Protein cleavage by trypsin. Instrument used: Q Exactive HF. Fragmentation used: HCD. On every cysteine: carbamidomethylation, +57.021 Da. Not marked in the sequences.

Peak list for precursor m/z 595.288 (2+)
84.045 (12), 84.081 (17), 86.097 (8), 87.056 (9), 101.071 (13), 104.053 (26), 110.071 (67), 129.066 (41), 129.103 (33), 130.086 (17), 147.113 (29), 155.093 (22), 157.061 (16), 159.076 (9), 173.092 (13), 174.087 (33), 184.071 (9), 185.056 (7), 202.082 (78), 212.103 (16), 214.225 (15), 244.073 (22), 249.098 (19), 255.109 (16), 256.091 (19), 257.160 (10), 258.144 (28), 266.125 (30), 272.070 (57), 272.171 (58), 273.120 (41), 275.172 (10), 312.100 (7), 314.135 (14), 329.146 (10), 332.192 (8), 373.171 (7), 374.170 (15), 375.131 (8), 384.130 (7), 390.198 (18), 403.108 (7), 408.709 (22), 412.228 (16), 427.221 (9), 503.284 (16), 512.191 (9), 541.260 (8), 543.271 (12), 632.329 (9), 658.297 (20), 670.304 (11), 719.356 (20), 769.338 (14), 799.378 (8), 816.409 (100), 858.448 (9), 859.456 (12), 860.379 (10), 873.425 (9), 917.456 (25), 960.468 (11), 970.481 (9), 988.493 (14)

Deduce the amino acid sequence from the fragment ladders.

The precursor ion (m/z 595.288, charge 2+) has a neutral mass of 1188.561 Da.

Take water plus a proton (19.018) as the start and read the y series from the C-terminus:
y1 147.113: +128.095 = K
y3 390.198: +243.085 = tentatively D + Q, or E + N, or G + W, order unknown
y4 503.284: +113.086 = L/I
y5 632.329: +129.045 = E
y6 719.356: +87.027 = S
y7 816.409: +97.053 = P
y8 917.456: +101.047 = T
y9 988.493: +71.037 = A
Taking the last y ion from MH+ leaves 201.08 = tentatively N + S, order unknown

From a start of one proton (1.007), the b ions read from the N-terminal end:
b2 202.082: +201.075 = tentatively N + S, order unknown
b3 273.120: +71.038 = A
b4 374.170: +101.050 = T

That gives [201.075 Da]ATPSEL[243.085 Da]K; these steps do not settle the rest. L is written for L/I.

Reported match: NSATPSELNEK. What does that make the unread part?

201.075: NS, 201.075 by calculation
243.085: NE, 243.086 by calculation
The peptide's calculated mass is 1188.562 Da.

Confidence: 99%
Interpreted peaks:
- 816.409: y7
- 202.082: b2
- 273.120: b3
- 174.087: a2
- 129.103: y1-H2O
- 147.113: y1
- 258.144: y2-H2O
- 917.456: y8
- 408.709: y7 2+
- 719.356: y6
- 256.091: b3-NH3
- 390.198: y3
- 84.081: K-NH3 immonium
- 130.086: y1-NH3
- 255.109: b3-H2O
- 503.284: y4
- 374.170: b4
- 988.493: y9
- 314.135: internal PSE
- 173.092: internal AT
- 84.045: E-H2O immonium
- 670.304: internal PSELNE
- 87.056: a1
- 427.221: internal PSEL
- 970.481: y9-H2O
- 184.071: b2-H2O
- 632.329: y5
- 159.076: internal SA
- 541.260: internal PSELN
- 799.378: y7-NH3
- 86.097: L/I immonium
- 185.056: b2-NH3
- 373.171: y3-NH3